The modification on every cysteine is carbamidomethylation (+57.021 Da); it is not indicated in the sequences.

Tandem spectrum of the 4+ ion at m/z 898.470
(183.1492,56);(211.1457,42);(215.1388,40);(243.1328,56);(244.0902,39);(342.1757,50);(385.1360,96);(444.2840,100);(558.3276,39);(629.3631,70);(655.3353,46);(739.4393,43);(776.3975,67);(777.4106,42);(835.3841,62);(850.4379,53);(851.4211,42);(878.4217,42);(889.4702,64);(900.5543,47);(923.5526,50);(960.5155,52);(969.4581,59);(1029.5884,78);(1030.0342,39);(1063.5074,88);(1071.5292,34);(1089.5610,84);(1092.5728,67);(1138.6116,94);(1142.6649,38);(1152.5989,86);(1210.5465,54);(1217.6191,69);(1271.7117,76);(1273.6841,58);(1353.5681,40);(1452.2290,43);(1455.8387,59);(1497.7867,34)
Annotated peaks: 444.2840 -> y4, 558.3276 -> y5 +N, 629.3631 -> y6 +A, 776.3975 -> y7 +M[+15.9949], 889.4702 -> y8 +L, 960.5155 -> y9 +A, 1089.5610 -> y10 +E, 1273.6841 -> y12 +AL, 243.1328 -> b2 +EL, 969.4581 -> b8, 1353.5681 -> b12, 1071.5292 -> y10-H2O, 215.1388 -> a2, 385.1360 -> internal-PGDD
Interpretation: ELLSSYEFPGDDIPIISGSALLALEALM[+15.9949]ANPSIK
Reliability: 90%
Lower-ranked matches: nothing close
PTMs: oxidation on M28; Molecular formula: C162H260N36O53S; Monoisotopic mass: 3589.8477 Da; Matched intensity: 37%; Backbone bonds with an ion: 11 of 33; Residues whose order the peaks leave open: E1-L2, L3-F8, P9-D12, I13-L22, A23-L24, P31-K34

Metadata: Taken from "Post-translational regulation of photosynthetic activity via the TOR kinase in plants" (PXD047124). The sample derives from Nicotiana benthamiana. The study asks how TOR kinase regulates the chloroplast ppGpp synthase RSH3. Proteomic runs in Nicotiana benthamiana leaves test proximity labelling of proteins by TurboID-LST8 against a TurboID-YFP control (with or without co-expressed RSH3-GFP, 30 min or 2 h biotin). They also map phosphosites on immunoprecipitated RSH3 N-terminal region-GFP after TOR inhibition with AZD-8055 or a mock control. Proteins were digested with trypsin. The instrument in this experiment was Q Exactive; ions were fragmented by HCD.